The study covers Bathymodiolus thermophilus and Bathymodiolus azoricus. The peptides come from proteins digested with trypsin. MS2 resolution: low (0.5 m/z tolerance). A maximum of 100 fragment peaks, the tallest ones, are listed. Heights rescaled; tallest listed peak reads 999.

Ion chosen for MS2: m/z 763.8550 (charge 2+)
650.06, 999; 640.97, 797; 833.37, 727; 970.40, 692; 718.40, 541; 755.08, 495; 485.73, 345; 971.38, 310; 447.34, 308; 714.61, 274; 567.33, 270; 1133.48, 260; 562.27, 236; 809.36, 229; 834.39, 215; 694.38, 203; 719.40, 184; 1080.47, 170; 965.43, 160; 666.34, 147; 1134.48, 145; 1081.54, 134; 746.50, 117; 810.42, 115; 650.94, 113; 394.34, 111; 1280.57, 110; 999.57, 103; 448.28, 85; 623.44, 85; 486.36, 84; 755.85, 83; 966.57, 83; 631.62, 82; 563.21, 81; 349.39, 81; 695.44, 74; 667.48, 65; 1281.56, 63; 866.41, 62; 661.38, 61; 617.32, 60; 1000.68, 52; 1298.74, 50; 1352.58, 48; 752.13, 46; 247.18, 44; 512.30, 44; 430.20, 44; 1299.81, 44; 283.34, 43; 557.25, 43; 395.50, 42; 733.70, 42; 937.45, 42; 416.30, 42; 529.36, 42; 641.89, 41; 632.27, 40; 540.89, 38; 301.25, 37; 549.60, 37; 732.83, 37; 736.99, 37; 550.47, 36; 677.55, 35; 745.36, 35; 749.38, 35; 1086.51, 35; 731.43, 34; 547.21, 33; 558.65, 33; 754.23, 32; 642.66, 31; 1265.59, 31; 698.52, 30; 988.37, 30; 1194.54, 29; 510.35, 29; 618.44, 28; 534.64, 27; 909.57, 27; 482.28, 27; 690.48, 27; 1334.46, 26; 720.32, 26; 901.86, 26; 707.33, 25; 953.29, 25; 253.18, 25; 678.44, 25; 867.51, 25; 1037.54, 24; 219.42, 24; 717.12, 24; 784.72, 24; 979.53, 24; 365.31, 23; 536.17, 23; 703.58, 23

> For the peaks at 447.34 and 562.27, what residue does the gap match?
The spacing of 114.93 matches aspartate (D), whose residue mass is 115.03.

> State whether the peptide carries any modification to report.
No, nothing to report.

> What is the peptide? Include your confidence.
VFFYHDGVDNASR
How sure: confident

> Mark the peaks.
b2 at 247.18, b3 at 394.34, b3 iso1 at 395.50, y4-NH3 at 430.20, y4 at 447.34, y4 iso1 at 448.28, y9++ at 485.73, a4 at 529.36, b4 at 557.25, y5 at 562.27, y5 iso1 at 563.21, y10++ at 567.33, y11++ at 640.97, y6 at 661.38, a5 at 666.34, b5 at 694.38, b5 iso1 at 695.44, y12++ at 714.61, y7 at 718.40, y7 iso1 at 719.40, precursor-H2O++ at 755.08, b6 at 809.36, b6 iso1 at 810.42, y8 at 833.37, y8 iso1 at 834.39, b7 at 866.41, b7 iso1 at 867.51, a8 at 937.45, b8 at 965.43, b8 iso1 at 966.57, y9 at 970.40, y9 iso1 at 971.38, b9 at 1080.47, b9 iso1 at 1081.54, y10 at 1133.48, y10 iso1 at 1134.48, b10 at 1194.54, b11 at 1265.59, y11 at 1280.57, y11 iso1 at 1281.56, b12 at 1352.58

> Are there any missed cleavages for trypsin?
No, none.